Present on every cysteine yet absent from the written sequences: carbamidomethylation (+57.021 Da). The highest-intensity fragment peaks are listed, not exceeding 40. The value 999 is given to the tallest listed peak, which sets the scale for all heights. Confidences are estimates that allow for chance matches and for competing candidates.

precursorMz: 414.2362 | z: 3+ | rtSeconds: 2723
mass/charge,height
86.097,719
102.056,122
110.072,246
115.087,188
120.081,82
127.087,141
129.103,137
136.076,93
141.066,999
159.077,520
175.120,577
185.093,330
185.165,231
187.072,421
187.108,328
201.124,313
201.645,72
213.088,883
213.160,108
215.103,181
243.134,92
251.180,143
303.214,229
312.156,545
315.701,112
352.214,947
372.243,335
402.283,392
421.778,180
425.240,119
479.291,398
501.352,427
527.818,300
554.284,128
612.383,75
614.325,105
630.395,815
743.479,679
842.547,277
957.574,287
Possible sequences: {"ADPDVIEVVKR": 0.99}
Modified residues: none
Explained intensity: 83%
Bonds covered: 9 of 10
Neutral mass: 1239.687 Da
Assigned peaks: 175.120 -> y1, 303.214 -> y2, 402.283 -> y3, 201.645 -> y3^2+, 501.352 -> y4, 251.180 -> y4^2+, 630.395 -> y5, 315.701 -> y5^2+, 743.479 -> y6, 372.243 -> y6^2+, 842.547 -> y7, 421.778 -> y7^2+, 957.574 -> y8, 479.291 -> y8^2+, 527.818 -> y9^2+, 352.214 -> y9^3+, 187.072 -> b2, 612.383 -> y5-H2O, 159.077 -> a2, 185.093 -> int DP-CO, 185.165 -> int VI-CO, 187.108 -> int DV-CO, 213.088 -> int DP, 213.160 -> int VI, 215.103 -> int DV, 243.134 -> int IE, 312.156 -> int PDV, 425.240 -> int PDVI, 554.284 -> int PDVIE, 86.097 -> L/I immonium, 102.056 -> E immonium

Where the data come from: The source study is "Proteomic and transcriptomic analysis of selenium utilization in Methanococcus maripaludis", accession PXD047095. Biological source: Methanococcus maripaludis. Cell pellets lysed in urea/thiourea, reduced with DTT, alkylated with iodoacetamide, trypsin digested, ZipTip C18 desalted; nanoLC on Acclaim PepMap C18 with label-free DDA on a Q Exactive HF via NanoMate. Conditions of this sample: strain: JJ (DSM 2067); genome: CP026606; material: cells; medium: McSe medium. Enzymatic digestion was performed using trypsin. Dissociation method: HCD.